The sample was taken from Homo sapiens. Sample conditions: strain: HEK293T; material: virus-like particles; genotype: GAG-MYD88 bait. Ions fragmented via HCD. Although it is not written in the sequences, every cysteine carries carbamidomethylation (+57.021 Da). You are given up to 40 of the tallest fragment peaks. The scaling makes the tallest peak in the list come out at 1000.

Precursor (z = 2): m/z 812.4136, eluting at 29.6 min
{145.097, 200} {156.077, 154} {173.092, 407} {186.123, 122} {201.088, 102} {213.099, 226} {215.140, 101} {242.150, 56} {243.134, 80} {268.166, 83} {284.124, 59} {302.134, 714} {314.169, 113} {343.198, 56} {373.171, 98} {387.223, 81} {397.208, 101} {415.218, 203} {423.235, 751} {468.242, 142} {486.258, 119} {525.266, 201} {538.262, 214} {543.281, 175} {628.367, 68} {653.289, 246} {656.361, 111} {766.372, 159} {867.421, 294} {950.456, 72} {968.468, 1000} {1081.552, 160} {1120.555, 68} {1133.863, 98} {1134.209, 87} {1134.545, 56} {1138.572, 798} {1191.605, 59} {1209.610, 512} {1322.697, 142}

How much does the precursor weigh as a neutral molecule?
M = (m/z − 1.00728) × 2 = 1622.813 Da.

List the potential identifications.
TAELAGITTLDDPLGH
Assignment confidence: very high
Also possible: none

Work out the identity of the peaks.
145.10: a2
156.08: y1
173.09: b2
201.09: int. AE
213.10: y2
215.14: int. IT
242.15: int. LAG
243.13: int. EL
268.17: int. PLG
284.12: b3-18
302.13: b3
314.17: int. AEL
343.20: int. AGIT
387.22: a4
397.21: b4-18
415.22: b4
423.24: y4
468.24: b5-18
486.26: b5
525.27: b6-18
538.26: y5
543.28: b6
628.37: a7
653.29: y6
656.36: b7
766.37: y7
867.42: y8
950.46: y9-18
968.47: y9
1081.55: y10
1120.56: y11-18
1138.57: y11
1191.61: y12-18
1209.61: y12
1322.70: y13

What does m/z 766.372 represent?
For m/z 766.372, the assignment is y7: the last 7 residues (LDDPLGH), charge 1+.

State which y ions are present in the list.
y1, y2, y4, y5, y6, y7, y8, y9, y10, y11, y12 and y13.

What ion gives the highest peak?
The peak at m/z 968.468 belongs to y9, i.e. the last 9 residues (TTLDDPLGH), charge 1+.

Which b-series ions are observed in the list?
b2, b3, b4, b5, b6 and b7.